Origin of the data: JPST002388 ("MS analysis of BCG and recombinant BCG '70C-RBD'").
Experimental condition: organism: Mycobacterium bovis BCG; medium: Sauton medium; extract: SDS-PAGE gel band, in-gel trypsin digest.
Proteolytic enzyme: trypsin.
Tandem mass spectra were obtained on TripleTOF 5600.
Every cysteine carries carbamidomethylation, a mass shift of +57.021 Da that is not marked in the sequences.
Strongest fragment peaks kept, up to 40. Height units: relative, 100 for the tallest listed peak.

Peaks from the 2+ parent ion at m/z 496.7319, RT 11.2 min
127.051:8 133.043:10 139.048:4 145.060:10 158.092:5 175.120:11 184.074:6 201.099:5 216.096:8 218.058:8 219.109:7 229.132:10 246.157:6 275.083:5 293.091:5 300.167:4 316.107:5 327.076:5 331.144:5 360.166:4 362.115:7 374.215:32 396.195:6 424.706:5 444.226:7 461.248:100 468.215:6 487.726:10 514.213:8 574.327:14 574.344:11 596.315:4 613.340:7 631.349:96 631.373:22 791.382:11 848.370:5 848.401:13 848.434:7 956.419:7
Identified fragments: 175.120 [y(1) +R] | 246.157 [y(2) +A] | 374.215 [y(4) +GA] | 461.248 [y(5) +S] | 574.327 [y(6) +L] | 631.349 [y(7) +G] | 791.382 [y(8) +C] | 396.195 [y(8)²⁺] | 848.401 [y(9) +G] | 424.706 [y(9)²⁺] | 468.215 [y(10)²⁺ +S] | 145.060 [b(2) +GS] | 362.115 [b(4) +GC] | 158.092 [y(1)-NH3] | 229.132 [y(2)-NH3] | 300.167 [y(3)-NH3] | 444.226 [y(5)-NH3] | 613.340 [y(7)-H2O] | 127.051 [b(2)-H2O] | 184.074 [b(3)-H2O] | 514.213 [b(6)-H2O] | 487.726 [precursor-H2O²⁺] | 216.096 [internal SGA] | 218.058 [internal GC] | 275.083 [internal GCG] | 331.144 [internal CGL] | 133.043 [imm C(cam)]
Sequences that fit:
- GSGCGLSGAAR: confident
Mods: only the fixed ones
Formula: C37H65N15O15S
Share of listed intensity explained: 82%
Bonds covered: 9 of 10
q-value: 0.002
Stretches of unproven order: G8-A9